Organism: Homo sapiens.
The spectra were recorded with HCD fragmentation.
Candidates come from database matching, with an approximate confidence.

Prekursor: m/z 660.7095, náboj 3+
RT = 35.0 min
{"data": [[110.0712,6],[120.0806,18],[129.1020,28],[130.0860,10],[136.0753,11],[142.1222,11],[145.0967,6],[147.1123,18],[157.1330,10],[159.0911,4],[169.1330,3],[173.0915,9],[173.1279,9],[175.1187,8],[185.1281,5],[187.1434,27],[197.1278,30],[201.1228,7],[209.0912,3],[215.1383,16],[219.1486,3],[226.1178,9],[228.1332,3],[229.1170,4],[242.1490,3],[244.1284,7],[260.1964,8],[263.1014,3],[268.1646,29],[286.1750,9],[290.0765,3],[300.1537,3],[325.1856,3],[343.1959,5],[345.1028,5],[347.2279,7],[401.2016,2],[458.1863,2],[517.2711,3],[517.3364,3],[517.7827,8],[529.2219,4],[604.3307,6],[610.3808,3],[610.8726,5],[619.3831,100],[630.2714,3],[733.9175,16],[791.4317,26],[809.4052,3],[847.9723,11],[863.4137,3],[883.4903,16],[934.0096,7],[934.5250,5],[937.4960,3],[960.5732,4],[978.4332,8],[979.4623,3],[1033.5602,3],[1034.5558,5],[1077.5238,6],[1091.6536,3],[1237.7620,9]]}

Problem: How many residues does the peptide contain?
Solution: 20 residues.

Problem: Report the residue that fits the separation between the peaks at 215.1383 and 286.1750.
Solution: A gap of 71.0367 fits alanine (A), residue mass 71.0371.

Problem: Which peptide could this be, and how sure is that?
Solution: ITALDGGDPPRLGTVGLSIK, probability 99%

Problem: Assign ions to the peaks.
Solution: y1-H2O at 129.1020, y1-NH3 at 130.0860, int TA-CO at 145.0967, y1 at 147.1123, int AL-CO at 157.1330, int TA at 173.0915, int TV-CO at 173.1279, int AL at 185.1281, a2 at 187.1434, b2-H2O at 197.1278, int TV at 201.1228, b2 at 215.1383, int LD at 229.1170, y2 at 260.1964, b3-H2O at 268.1646, b3 at 286.1750, int ALD at 300.1537, int DGGD at 345.1028, y3 at 347.2279, int TALD at 401.2016, y5 at 517.3364, y12-H2O^2+ at 610.3808, y12-NH3^2+ at 610.8726, y12^2+ at 619.3831, y15^2+ at 733.9175, y16^2+ at 791.4317, y17^2+ at 847.9723, y18^2+ at 883.4903, y19^2+ at 934.0096, y12 at 1237.7620

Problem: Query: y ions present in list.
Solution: y1, y2, y3, y5, y12, y15, y16, y17, y18 and y19.